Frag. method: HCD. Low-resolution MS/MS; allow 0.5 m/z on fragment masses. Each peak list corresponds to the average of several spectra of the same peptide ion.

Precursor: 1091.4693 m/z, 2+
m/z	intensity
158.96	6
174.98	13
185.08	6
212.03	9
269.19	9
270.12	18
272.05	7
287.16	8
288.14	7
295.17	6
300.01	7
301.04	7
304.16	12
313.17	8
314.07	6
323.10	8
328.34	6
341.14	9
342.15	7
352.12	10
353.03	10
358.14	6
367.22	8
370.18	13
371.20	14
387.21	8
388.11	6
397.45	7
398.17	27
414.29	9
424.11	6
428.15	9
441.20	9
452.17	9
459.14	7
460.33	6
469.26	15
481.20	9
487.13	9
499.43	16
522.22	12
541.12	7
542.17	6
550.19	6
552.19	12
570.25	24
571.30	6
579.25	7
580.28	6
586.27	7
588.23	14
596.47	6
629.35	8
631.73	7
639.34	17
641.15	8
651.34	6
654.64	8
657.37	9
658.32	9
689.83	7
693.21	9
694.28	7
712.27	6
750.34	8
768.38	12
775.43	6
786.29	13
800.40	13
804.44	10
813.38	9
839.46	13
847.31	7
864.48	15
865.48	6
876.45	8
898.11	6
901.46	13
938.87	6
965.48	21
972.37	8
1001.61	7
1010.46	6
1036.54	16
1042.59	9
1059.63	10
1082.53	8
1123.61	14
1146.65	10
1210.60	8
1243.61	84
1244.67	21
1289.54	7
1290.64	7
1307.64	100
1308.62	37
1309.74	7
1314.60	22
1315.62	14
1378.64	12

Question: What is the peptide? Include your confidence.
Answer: EASAGATSEAPSSATGNNGAM(ox)ER 99%

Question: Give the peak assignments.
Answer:
174.98,y1
270.12,b3-H2O
287.16,y2-NH3
304.16,y2
341.14,b4-H2O
398.17,b5-H2O
459.14,a6
469.26,b6-H2O
487.13,b6
522.22,y4
570.25,b7-H2O
571.30,b7-H2O M+1
579.25,y5
588.23,b7
654.64,y13^2
657.37,b8-H2O
689.83,y14^2
693.21,y6
786.29,b9-H2O
804.44,b9
864.48,y8
865.48,y8 M+1
965.48,y9
972.37,b11
1036.54,y10
1059.63,b12
1082.53,parent-H2O^2
1123.61,y11
1146.65,b13
1210.60,y12
1289.54,y13-H2O
1307.64,y13
1308.62,y13 M+1
1378.64,y14